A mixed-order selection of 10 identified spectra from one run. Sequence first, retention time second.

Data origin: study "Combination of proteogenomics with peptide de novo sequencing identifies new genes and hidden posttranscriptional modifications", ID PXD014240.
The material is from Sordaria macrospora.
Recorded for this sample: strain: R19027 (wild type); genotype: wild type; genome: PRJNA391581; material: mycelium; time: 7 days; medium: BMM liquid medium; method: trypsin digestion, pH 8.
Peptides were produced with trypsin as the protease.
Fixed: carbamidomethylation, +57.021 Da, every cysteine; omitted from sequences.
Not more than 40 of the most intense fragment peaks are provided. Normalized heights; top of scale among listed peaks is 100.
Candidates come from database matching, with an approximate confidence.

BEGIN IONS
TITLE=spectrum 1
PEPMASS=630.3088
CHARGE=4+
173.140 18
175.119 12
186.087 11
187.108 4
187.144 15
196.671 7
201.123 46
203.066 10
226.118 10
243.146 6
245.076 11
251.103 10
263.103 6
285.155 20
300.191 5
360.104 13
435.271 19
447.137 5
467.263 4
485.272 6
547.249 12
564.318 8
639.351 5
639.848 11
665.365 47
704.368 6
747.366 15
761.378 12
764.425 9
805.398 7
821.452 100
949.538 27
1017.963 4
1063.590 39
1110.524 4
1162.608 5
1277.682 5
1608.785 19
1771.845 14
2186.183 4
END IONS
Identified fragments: y1 = 175.119; y3 = 435.271; y4 = 564.318; y5 = 665.365; y6 = 764.425; y7 = 821.452; y8 = 949.538; y9 = 1063.590; y11 = 1277.682; y11++ = 639.351; y13++ = 761.378; y14 = 1608.785; y15 = 1771.845; b2 = 201.123; b3 = 300.191; b5 = 485.272; b7 = 747.366; b5-H2O = 467.263; internal-GQ = 186.087; internal-SD = 203.066; internal-NK = 243.146; internal-DE = 245.076; internal-YS = 251.103; internal-FD = 263.103; internal-VGQ = 285.155; internal-DED = 360.104; internal-SDED = 447.137
Suggested sequence: TVVGQFDYSDEDVNKGVTEFLR - 0.99
Elution time: 68.9 minutes

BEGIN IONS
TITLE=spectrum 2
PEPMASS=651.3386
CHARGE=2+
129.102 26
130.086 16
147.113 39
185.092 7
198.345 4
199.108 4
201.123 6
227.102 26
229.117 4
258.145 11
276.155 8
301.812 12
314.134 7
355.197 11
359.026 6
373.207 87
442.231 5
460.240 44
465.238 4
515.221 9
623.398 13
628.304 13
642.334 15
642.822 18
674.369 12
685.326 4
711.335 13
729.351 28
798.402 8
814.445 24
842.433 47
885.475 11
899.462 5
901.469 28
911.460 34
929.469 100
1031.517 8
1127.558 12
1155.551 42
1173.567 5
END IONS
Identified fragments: y1 = 147.113; y2 = 276.155; y3 = 373.207; y4 = 460.240; y6 = 674.369; y9 = 1031.517; b4 = 515.221; b5 = 628.304; b6 = 729.351; b7 = 842.433; b8 = 929.469; b8++ = 465.238; y1-H2O = 129.102; y1-NH3 = 130.086; y2-H2O = 258.145; y3-H2O = 355.197; y4-H2O = 442.231; y8-NH3 = 899.462; b6-H2O = 711.335; b8-H2O = 911.460; a7 = 814.445; a8 = 901.469; parent-H2O++ = 642.334; parent-NH3++ = 642.822; internal-SP = 185.092; internal-PE-CO = 199.108; internal-IS = 201.123; internal-PE = 227.102; internal-SPE = 314.134
Suggested sequence: NRDEITISPEK - 0.99
Elution time: 16.8 minutes

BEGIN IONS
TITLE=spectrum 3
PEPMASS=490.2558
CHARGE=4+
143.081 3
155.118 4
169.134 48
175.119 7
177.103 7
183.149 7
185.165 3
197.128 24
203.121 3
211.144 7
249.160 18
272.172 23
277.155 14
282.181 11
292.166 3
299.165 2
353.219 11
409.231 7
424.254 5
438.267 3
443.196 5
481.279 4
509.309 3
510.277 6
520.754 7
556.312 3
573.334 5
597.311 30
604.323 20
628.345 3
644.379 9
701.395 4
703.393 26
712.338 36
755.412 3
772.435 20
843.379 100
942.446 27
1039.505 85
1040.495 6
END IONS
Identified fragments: y1 = 175.119; y2 = 272.172; y3 = 409.231; y4 = 510.277; y5 = 597.311; y6 = 712.338; y7 = 843.379; y8 = 942.446; y9 = 1039.505; b2 = 292.166; b5 = 573.334; b6 = 644.379; b8 = 772.435; b5-NH3 = 556.312; b8-NH3 = 755.412; internal-AA = 143.081; internal-PV-CO = 169.134; internal-PL-CO = 183.149; internal-PV = 197.128; internal-PL = 211.144; internal-PLA = 282.181; internal-PLAA = 353.219; internal-PLAAA = 424.254; internal-PVMD = 443.196; internal-PLAAAG = 481.279
Suggested sequence: YKPLAAAGFPVMDSTHPR - 0.99
Elution time: 43.6 minutes

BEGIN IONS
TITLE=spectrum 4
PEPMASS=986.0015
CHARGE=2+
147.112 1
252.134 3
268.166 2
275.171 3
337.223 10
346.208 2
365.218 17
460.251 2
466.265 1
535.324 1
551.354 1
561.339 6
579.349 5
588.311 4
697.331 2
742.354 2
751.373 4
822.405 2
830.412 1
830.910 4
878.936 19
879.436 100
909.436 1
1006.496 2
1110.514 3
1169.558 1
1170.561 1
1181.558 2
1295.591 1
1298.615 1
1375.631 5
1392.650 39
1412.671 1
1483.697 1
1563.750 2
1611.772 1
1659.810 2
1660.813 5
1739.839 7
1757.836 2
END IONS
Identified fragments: y1 = 147.112; y3 = 275.171; y4 = 346.208; y5 = 460.251; y7 = 588.311; y8 = 751.373; y9 = 822.405; y10 = 909.436; y12 = 1110.514; y13 = 1181.558; y14 = 1295.591; y15 = 1392.650; y18 = 1659.810; y18++ = 830.412; y19++ = 878.936; b5 = 466.265; b6 = 579.349; y15-NH3 = 1375.631; y19-NH3 = 1739.839; b6-H2O = 561.339; a6 = 551.354; internal-PPG = 252.134; internal-PGI = 268.166; internal-PPGI = 365.218
Suggested sequence: LTPPGIPNASNSAYGANAGAK - 0.99
Elution time: 44.9 minutes

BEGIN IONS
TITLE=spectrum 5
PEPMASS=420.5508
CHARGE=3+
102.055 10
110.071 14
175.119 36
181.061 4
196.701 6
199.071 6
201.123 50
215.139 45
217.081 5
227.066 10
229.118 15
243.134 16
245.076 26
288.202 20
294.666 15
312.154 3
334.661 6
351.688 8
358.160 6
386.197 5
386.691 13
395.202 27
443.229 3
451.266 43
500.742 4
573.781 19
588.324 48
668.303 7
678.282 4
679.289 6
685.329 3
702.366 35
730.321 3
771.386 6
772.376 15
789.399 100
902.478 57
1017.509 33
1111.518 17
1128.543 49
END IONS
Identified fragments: y1 = 175.119; y2 = 288.202; y3 = 451.266; y4 = 588.324; y4++ = 294.666; y5 = 702.366; y5++ = 351.688; y6 = 789.399; y6++ = 395.202; y7 = 902.478; y8 = 1017.509; y9++ = 573.781; b2 = 243.134; b3 = 358.160; y6-H2O = 771.386; y6-NH3 = 772.376; y6-H2O++ = 386.197; y6-NH3++ = 386.691; y7-NH3++ = 443.229; y8-NH3++ = 500.742; y9-H2O = 1128.543; a2 = 215.139; internal-LS = 201.123; internal-ED-CO = 217.081; internal-ED-H2O = 227.066; internal-DL = 229.118; internal-ED = 245.076; Imm-E = 102.055; Imm-H = 110.071
Suggested sequence: IEDLSNHYIR - 0.99
Elution time: 25.5 minutes

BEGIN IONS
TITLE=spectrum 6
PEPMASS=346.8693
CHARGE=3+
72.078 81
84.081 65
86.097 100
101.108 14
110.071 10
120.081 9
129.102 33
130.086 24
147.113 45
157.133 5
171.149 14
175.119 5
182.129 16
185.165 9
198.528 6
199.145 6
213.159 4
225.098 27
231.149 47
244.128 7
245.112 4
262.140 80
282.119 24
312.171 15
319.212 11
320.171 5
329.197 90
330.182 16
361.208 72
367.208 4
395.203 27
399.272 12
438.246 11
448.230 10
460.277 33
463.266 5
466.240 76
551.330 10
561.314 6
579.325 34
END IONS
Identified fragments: y1 = 147.113; y2 = 262.140; y3 = 361.208; y4 = 460.277; b2 = 225.098; b3 = 282.119; b4 = 395.203; b5 = 466.240; b6 = 579.325; y1-H2O = 129.102; y1-NH3 = 130.086; y2-H2O = 244.128; y2-NH3 = 245.112; b5-H2O = 448.230; b6-H2O = 561.314; a4 = 367.208; a5 = 438.246; a6 = 551.330; internal-VV-CO = 171.149; internal-LV-CO = 185.165; internal-VV = 199.145; internal-LV = 213.159; Imm-K-NH3 = 84.081; Imm-L/I = 86.097; Imm-K = 101.108; Imm-H = 110.071
Suggested sequence: SHGLALVVDK - 0.99
Elution time: 24.0 minutes

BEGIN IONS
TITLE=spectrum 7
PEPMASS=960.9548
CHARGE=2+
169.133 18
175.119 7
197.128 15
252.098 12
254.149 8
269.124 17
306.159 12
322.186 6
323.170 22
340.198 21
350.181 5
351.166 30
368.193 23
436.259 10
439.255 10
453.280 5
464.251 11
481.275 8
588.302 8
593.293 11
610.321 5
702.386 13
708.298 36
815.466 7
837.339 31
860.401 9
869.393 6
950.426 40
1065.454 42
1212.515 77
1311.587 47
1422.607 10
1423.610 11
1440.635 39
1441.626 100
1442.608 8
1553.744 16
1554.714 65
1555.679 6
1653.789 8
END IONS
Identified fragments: y1 = 175.119; y2 = 306.159; y6 = 708.298; y7 = 837.339; y8 = 950.426; y9 = 1065.454; y10 = 1212.515; y11 = 1311.587; y12 = 1440.635; b3 = 269.124; b4 = 368.193; b5 = 481.275; b6 = 610.321; y12-H2O = 1422.607; y12-NH3 = 1423.610; b3-NH3 = 252.098; b4-H2O = 350.181; b4-NH3 = 351.166; b5-NH3 = 464.251; b6-NH3 = 593.293; a4 = 340.198; a5 = 453.280; internal-PV-CO = 169.133; internal-PV = 197.128; internal-GPV = 254.149; internal-PVIE = 439.255
Suggested sequence: NGPVIEVFDIEGSEEMR - 0.99
Elution time: 74.8 minutes

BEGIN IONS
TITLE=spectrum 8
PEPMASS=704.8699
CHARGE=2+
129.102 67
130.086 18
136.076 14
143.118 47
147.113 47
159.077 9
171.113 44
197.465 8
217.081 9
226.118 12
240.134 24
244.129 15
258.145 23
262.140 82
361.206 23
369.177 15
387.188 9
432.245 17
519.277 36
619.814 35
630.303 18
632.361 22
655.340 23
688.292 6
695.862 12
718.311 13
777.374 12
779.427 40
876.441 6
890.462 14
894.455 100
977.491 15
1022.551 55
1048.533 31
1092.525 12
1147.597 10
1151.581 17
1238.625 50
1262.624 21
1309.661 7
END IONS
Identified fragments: y1 = 147.113; y2 = 262.140; y3 = 361.206; y4 = 432.245; y5 = 519.277; y6 = 632.361; y7 = 779.427; y8 = 894.455; y9 = 1022.551; y11 = 1238.625; y11++ = 619.814; y12 = 1309.661; y12++ = 655.340; b2 = 171.113; b3 = 258.145; b4 = 387.188; b6 = 630.303; b7 = 777.374; b8 = 890.462; b9 = 977.491; b10 = 1048.533; b11 = 1147.597; b12 = 1262.624; y1-H2O = 129.102; y1-NH3 = 130.086; y2-H2O = 244.129; y8-H2O = 876.441; b3-H2O = 240.134; b4-H2O = 369.177; a2 = 143.118; parent-H2O++ = 695.862; internal-AS = 159.077; internal-SE = 217.081
Suggested sequence: VASEKDFLSAVDK - 0.99
Elution time: 38.6 minutes

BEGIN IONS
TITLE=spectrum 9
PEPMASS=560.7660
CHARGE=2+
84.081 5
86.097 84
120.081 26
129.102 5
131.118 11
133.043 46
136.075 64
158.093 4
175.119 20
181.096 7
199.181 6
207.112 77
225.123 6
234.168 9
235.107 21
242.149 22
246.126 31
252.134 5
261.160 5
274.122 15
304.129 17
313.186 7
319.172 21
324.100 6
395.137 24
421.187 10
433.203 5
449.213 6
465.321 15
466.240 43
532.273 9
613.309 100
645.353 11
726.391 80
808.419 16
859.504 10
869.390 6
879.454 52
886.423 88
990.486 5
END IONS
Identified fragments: y1 = 175.119; y3 = 319.172; y4 = 466.240; y5 = 613.309; y6 = 726.391; y7 = 886.423; b2 = 235.107; b3 = 395.137; y1-NH3 = 158.093; y4-NH3 = 449.213; y7-NH3 = 869.390; a2 = 207.112; internal-CL-CO = 246.126; internal-LF = 261.160; internal-CL = 274.122; internal-YC = 324.100; internal-CLF = 421.187; Imm-L/I = 86.097; Imm-F = 120.081; Imm-C(cam) = 133.043; Imm-Y = 136.075
Suggested sequence: AYCLFFGSR - 0.99
Elution time: 56.4 minutes

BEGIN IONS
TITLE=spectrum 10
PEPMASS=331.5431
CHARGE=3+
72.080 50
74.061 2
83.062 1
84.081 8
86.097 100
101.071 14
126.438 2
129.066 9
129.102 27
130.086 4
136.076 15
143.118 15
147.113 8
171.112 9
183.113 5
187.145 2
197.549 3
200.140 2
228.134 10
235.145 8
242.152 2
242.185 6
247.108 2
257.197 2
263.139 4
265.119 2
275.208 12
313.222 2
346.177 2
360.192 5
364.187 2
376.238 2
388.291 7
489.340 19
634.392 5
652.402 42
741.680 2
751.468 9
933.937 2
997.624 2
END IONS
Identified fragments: y1 = 147.113; y1++ = 74.061; y2 = 275.208; y3 = 388.291; y4 = 489.340; y5 = 652.402; y6 = 751.468; y6++ = 376.238; b2 = 171.112; b3 = 242.152; y1-H2O = 129.102; y1-NH3 = 130.086; y2-H2O = 257.197; y5-H2O = 634.392; a2 = 143.118; internal-GA-CO = 101.071; internal-GA = 129.066; internal-GAV = 228.134; internal-VY-CO = 235.145; internal-IK = 242.185; internal-YT-H2O = 247.108; internal-VY = 263.139; internal-YT = 265.119; internal-VYT-H2O = 346.177; internal-VYT = 364.187; Imm-V = 72.080; Imm-K-NH3 = 84.081; Imm-L/I = 86.097; Imm-Y = 136.076
Suggested sequence: LGAVYTIKK - 0.99
Elution time: 16.9 minutes